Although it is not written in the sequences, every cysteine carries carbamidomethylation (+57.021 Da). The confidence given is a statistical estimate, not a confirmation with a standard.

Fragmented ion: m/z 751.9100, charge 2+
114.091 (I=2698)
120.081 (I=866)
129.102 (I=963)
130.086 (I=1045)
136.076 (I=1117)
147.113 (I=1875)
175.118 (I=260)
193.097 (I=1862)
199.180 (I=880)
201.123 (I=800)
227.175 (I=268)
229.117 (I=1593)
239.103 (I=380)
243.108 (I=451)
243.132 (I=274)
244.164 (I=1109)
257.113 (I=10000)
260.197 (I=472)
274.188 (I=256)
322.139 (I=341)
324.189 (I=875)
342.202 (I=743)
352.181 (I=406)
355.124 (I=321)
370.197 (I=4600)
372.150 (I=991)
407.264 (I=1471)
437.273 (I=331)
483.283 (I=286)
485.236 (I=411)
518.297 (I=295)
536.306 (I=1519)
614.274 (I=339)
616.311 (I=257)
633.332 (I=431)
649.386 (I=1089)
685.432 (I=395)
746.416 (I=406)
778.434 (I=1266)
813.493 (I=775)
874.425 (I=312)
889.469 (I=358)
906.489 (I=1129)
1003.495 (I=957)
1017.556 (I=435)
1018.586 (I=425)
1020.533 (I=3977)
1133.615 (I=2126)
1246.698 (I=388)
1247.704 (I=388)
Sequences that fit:
  (ac)-VDLLNQEIEFLK (0.80)
Observed mass: 1501.805 Da
Annotated peaks:
114.091 (I=2698) a1
120.081 (I=866) imm. F
129.102 (I=963) y1-H2O
130.086 (I=1045) y1-NH3
136.076 (I=1117) ?
147.113 (I=1875) y1
175.118 (I=260) ?
193.097 (I=1862) ?
199.180 (I=880) int. LL-CO
201.123 (I=800) ?
227.175 (I=268) int. LL
229.117 (I=1593) a2
239.103 (I=380) b2-H2O
243.108 (I=451) int. NQ
243.132 (I=274) int. EI
244.164 (I=1109) ?
257.113 (I=10000) b2
260.197 (I=472) y2
274.188 (I=256) ?
322.139 (I=341) ?
324.189 (I=875) ?
342.202 (I=743) a3
352.181 (I=406) b3-H2O
355.124 (I=321) ?
370.197 (I=4600) b3
372.150 (I=991) int. NQE
407.264 (I=1471) y3
437.273 (I=331) ?
483.283 (I=286) b4
485.236 (I=411) int. LNQE
518.297 (I=295) y4-H2O
536.306 (I=1519) y4
614.274 (I=339) ?
616.311 (I=257) ?
633.332 (I=431) ?
649.386 (I=1089) y5
685.432 (I=395) ?
746.416 (I=406) ?
778.434 (I=1266) y6
813.493 (I=775) ?
874.425 (I=312) ?
889.469 (I=358) y7-NH3
906.489 (I=1129) y7
1003.495 (I=957) ?
1017.556 (I=435) ?
1018.586 (I=425) ?
1020.533 (I=3977) y8
1133.615 (I=2126) y9
1246.698 (I=388) y10
1247.704 (I=388) y10 iso1

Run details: The sample analysed here came from Mus musculus. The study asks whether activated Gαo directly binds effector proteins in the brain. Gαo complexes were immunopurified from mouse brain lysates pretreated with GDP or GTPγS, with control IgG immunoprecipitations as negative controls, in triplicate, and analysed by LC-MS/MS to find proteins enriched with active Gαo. Experimental condition: material: whole brain lysate immunoprecipitate; treatment: anti-Gαo IP, GTPγS; dose: 100 µM nucleotide; extract: gel plug in-gel tryptic digest. The peptides result from digestion with trypsin. Acquisition instrument: Q Exactive Plus.